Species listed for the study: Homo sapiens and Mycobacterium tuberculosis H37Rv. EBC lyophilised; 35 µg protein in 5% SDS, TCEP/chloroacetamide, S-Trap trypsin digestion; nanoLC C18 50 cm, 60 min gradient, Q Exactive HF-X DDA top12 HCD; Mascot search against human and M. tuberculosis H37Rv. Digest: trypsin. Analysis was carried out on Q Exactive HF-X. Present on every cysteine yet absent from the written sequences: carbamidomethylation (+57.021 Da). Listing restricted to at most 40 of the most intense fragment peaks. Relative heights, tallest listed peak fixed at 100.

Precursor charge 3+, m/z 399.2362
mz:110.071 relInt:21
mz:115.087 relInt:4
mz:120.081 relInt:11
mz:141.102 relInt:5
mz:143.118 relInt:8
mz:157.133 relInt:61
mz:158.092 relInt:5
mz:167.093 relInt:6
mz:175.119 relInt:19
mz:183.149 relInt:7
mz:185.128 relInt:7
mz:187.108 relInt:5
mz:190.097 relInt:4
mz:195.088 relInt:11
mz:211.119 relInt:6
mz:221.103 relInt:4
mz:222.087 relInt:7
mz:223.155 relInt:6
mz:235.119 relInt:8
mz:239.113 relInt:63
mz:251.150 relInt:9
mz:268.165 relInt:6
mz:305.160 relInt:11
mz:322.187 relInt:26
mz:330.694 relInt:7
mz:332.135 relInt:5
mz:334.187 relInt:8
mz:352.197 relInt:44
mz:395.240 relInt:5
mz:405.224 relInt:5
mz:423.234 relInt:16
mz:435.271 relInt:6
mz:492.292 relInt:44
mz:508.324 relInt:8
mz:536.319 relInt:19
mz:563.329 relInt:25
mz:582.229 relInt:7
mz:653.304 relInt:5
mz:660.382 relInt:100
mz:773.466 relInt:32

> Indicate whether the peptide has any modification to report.
Nope.

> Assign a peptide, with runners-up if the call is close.
AITHLPAGIFR
Reliability: 99%

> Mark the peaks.
110.071 Imm-H
120.081 Imm-F
157.133 a2
158.092 y1-NH3
175.119 y1
185.128 b2
211.119 int TH-CO
221.103 int TH-H2O
223.155 int HL-CO
239.113 int TH
251.150 int HL
268.165 b3-H2O
305.160 y2-NH3
322.187 y2
330.694 y6^2
334.187 int ITH-H2O
352.197 int ITH
395.240 a4
405.224 b4-H2O
423.234 b4
435.271 y3
492.292 y4
508.324 a5
536.319 b5
563.329 y5
660.382 y6
773.466 y7

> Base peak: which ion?
The identity of the m/z 660.382 peak is y6: the last 6 residues (PAGIFR), charge 1+.

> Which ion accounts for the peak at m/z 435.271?
Assignment for m/z 435.271: y3, i.e. the last 3 residues (IFR), charge 1+.